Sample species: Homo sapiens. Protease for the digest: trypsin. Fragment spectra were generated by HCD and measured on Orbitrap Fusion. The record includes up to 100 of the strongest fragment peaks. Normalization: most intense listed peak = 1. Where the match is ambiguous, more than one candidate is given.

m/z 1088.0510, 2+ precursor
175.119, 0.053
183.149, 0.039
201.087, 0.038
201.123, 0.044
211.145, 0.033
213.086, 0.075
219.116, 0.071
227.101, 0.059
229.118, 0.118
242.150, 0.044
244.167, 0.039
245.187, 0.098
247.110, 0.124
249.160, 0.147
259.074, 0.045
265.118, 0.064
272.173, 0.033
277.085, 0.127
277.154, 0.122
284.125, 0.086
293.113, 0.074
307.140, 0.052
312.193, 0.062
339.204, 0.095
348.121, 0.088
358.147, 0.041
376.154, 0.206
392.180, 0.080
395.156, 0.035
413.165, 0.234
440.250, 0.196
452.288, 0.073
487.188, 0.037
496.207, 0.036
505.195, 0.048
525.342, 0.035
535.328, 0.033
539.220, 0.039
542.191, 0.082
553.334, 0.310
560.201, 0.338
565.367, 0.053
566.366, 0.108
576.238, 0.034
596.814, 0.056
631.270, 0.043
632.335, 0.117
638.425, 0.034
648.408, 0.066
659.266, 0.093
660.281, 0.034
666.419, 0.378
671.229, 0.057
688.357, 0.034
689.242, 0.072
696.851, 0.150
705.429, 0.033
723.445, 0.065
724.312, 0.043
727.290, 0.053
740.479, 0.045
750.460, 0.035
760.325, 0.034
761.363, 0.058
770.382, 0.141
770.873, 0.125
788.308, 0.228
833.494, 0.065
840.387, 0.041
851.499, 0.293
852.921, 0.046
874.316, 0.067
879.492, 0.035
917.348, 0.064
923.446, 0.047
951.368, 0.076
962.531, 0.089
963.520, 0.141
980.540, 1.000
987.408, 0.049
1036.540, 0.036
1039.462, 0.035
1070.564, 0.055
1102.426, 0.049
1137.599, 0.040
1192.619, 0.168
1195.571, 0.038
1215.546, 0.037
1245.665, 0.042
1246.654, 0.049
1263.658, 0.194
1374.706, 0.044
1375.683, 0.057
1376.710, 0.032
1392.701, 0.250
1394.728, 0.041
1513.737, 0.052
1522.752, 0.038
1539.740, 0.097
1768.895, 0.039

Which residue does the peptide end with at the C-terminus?
L/I (leucine or isoleucine).

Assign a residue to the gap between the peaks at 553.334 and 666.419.
The step is 113.085; leucine or isoleucine (L/I) has residue mass 113.084 and matches it.

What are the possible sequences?
TPIQILGQEPDAEM(ox)VEYLI
Match probability: 99%

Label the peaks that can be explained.
int(PI-CO) at 183.149; int(AE) at 201.087; int(VE-CO) at 201.123; int(PI) at 211.145; int(PD) at 213.086; int(M(ox)V-CO) at 219.116; int(EP) at 227.101; int(VE) at 229.118; int(IQ) at 242.150; y(2) at 245.187; int(M(ox)V) at 247.110; int(YL-CO) at 249.160; int(EM(ox)-H2O) at 259.074; int(EY-CO) at 265.118; int(EM(ox)) at 277.085; int(YL) at 277.154; int(PDA) at 284.125; int(EY) at 293.113; b(3) at 312.193; int(PIQ) at 339.204; int(AEM(ox)) at 348.121; int(EM(ox)V) at 376.154; int(VEY) at 392.180; int(EPDA) at 413.165; b(4) at 440.250; int(PIQI) at 452.288; int(EM(ox)VE) at 505.195; a(5) at 525.342; b(5)-H2O at 535.328; int(M(ox)VEY) at 539.220; b(5) at 553.334; int(PDAEM(ox)) at 560.201; int(PIQIL) at 565.367; a(6) at 638.425; b(6)-H2O at 648.408; int(PDAEM(ox)V) at 659.266; b(6) at 666.419; b(7)-H2O at 705.429; b(7) at 723.445; b(8)-H2O at 833.494; b(8) at 851.499; b(9)-H2O at 962.531; b(9)-NH3 at 963.520; b(9) at 980.540; b(11) at 1192.619; b(12) at 1263.658; b(13)-NH3 at 1375.683; b(13) at 1392.701; b(14) at 1539.740

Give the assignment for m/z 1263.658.
m/z 1263.658 is assigned as b(12), that is, the first 12 residues (TPIQILGQEPDA), charge 1+.

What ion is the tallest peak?
The ion b(9) gives the peak at m/z 980.540; it corresponds to the first 9 residues (TPIQILGQE), charge 1+.

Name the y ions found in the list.
y2.

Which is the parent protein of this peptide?
Angiomotin (AMOT, Q4VCS5), residues 1066 to 1084.